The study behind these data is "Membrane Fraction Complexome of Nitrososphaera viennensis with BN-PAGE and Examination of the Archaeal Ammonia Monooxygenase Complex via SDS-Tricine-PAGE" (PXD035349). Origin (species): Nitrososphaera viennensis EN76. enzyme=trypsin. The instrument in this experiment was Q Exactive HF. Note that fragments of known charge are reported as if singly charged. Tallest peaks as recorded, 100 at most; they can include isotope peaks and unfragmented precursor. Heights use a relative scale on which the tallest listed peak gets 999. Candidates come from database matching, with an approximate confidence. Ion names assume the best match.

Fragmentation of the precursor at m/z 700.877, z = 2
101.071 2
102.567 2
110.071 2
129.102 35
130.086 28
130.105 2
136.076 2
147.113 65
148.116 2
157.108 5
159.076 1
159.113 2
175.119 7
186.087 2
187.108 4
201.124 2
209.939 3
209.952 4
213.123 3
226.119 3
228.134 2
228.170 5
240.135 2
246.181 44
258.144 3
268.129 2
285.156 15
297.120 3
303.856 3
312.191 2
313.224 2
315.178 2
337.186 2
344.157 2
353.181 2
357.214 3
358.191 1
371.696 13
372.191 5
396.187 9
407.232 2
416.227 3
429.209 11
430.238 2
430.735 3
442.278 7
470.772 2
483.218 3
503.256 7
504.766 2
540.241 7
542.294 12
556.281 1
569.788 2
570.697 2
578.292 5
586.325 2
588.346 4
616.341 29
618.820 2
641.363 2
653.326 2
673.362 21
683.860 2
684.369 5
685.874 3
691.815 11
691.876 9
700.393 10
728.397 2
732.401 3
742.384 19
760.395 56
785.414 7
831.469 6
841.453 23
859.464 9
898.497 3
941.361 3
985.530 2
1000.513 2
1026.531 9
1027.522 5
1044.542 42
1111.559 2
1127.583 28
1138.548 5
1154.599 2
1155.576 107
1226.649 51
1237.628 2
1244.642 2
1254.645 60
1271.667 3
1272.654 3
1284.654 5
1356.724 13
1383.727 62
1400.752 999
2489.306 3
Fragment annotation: 129.102 y1-H2O, 130.086 y1-NH3, 130.105 y1-H2O iso1, 147.113 y1, 148.116 y1 iso1, 228.170 y2-H2O, 240.135 internal SLG-H2O, 246.181 y2, 258.144 internal SLG, 285.156 internal VNA, 297.120 internal NAQ[Ammonia-loss], 315.178 b3, 337.186 b7++, 357.214 y3, 371.696 b8-H2O++, 372.191 b8-NH3++, 396.187 internal VNAQ[Ammonia-loss], 416.227 b4, 430.238 b9++, 503.256 b5, 542.294 y5, 578.292 b12++, 588.346 a6, 616.341 b6, 618.820 b13-H2O++, 641.363 y6, 673.362 b7, 691.876 precursor-H2O++, 728.397 y7, 732.401 a8, 742.384 b8-H2O, 760.395 b8, 785.414 y8, 831.469 a9, 841.453 b9-H2O, 859.464 b9, 898.497 y9, 985.530 y10, 1026.531 b11-H2O, 1027.522 b11-NH3, 1044.542 b11, 1127.583 a12, 1138.548 b12-NH3, 1155.576 b12, 1226.649 a13, 1237.628 b13-NH3, 1244.642 y13, 1254.645 b13, 1400.752 precursor
Hits:
1) RGTTSLGSVNAQ[Ammonia-loss]VK: 0.60
2) RGTTSLGSVN[Ammonia-loss]AQVK: 0.10